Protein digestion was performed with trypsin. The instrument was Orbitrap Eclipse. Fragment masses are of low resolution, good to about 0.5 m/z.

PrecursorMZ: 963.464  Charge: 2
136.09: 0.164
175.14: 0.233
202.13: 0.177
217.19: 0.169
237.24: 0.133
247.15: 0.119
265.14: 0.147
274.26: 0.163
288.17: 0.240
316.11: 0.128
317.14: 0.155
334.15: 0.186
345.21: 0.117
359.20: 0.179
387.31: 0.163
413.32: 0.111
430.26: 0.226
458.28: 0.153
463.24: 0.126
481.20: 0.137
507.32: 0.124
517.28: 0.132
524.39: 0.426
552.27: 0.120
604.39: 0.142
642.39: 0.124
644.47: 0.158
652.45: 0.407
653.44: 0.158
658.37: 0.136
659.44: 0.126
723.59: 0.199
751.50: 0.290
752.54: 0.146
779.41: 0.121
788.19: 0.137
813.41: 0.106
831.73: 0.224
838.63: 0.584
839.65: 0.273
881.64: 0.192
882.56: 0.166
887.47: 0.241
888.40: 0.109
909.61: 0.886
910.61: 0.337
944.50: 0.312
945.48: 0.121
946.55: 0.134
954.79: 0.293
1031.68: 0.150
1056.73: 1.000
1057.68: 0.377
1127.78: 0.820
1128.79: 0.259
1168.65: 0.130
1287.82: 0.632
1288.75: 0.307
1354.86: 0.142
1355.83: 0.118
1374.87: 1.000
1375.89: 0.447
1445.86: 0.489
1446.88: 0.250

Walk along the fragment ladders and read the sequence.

The neutral mass is 1924.913 Da for the 2+ precursor at m/z 963.464.

Beginning at water plus a proton (19.018), read the y ions from the C-terminus:
y1 175.14: +156.12 = R
y2 274.26: +99.12 = V
y3 387.31: +113.05 = L/I
y4 524.39: +137.08 = H
y5 652.45: +128.06 = K/Q
y6 751.50: +99.05 = V
y7 838.63: +87.13 = S
y8 909.61: +70.98 = A
y9 1056.73: +147.12 = F
y10 1127.78: +71.05 = A
y11 1287.82: +160.04 = C(+57.02)
y12 1374.87: +87.05 = S
y13 1445.86: +70.99 = A
Spacing between the final y ion and MH+: 480.06 = a gap (residues unknown)

b ions in order from the N-terminus, measured from a proton (1.007):
b2 265.14: +264.13 = possibly T + Y (order not shown)
b4 481.20: +216.06 = possibly D + T, or E + S (order not shown)
b5 552.27: +71.07 = A

Partial sequence: {264.13}{216.06}ASC[Carbamidomethyl]AFASV(K/Q)HLVR. Leu and Ile weigh the same, so both are written L.

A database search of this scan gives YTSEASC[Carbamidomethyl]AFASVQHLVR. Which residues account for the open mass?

264.13 = YT (calculated 264.111)
216.06 = SE (calculated 216.075)
Whole peptide: calculated 1924.910 Da, measured 1924.913.

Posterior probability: 99%
Annotated peaks:
y1: 175.14
a2: 237.24
b2-H2O: 247.15
b2: 265.14
y2: 274.26
y3: 387.31
b4-H2O: 463.24
b4: 481.20
y4-NH3: 507.32
y4: 524.39
b5: 552.27
y11 2+: 644.47
y5: 652.45
y5 isotope: 653.44
y13 2+: 723.59
y6: 751.50
y6 isotope: 752.54
y14 2+: 788.19
y15 2+: 831.73
y7: 838.63
y7 isotope: 839.65
y8: 909.61
y8 isotope: 910.61
precursor-H2O 2+: 954.79
y9: 1056.73
y9 isotope: 1057.68
y10: 1127.78
y10 isotope: 1128.79
y11: 1287.82
y11 isotope: 1288.75
y12: 1374.87
y12 isotope: 1375.89
y13: 1445.86
y13 isotope: 1446.88